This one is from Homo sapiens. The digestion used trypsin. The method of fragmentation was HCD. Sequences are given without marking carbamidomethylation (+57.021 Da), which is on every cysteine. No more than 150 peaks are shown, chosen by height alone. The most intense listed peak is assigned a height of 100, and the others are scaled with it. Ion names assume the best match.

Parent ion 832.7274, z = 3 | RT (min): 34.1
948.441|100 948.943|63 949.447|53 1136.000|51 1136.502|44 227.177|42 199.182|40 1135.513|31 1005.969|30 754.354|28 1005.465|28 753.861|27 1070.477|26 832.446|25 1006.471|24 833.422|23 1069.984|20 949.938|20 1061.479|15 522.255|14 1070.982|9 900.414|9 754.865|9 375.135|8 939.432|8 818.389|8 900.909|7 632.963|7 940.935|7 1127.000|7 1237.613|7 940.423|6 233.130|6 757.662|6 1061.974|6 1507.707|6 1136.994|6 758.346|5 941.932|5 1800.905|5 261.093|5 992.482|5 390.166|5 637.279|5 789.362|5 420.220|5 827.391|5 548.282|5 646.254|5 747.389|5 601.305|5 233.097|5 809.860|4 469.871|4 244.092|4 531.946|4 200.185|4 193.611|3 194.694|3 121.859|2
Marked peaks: y5 at 522.255, y6 at 637.279, y11 at 1237.613, y14(2+) at 753.861, y15(2+) at 818.389, y17(2+) at 948.441, y18(2+) at 1005.465, y19(2+) at 1069.984, y20(2+) at 1135.513, b2 at 227.177, b5 at 601.305, y17-H2O(2+) at 939.432, y19-NH3(2+) at 1061.479, y20-NH3(2+) at 1127.000, a2 at 199.182, internal ME-CO at 233.097, internal ME at 261.093, internal MEN at 375.135, internal PYE at 390.166, a2+i at 200.185, y17(2+)+i at 948.943, y17(2+)+2i at 949.447, y18(2+)+i at 1005.969, y18(2+)+2i at 1006.471, y19-NH3(2+)+i at 1061.974, y19(2+)+i at 1070.477, y19(2+)+2i at 1070.982
Sequences that fit:
1) LLMENPYEGPDSQKEKDSNSSK	high
Modifications: none
Calculated mass: 2495.1486 Da
Explained intensity: 64%
Species: Homo sapiens
Observed mass: 2495.160 Da
Stretches of unproven order: P6-Y7, G9-D11, S12-K16, S18-K22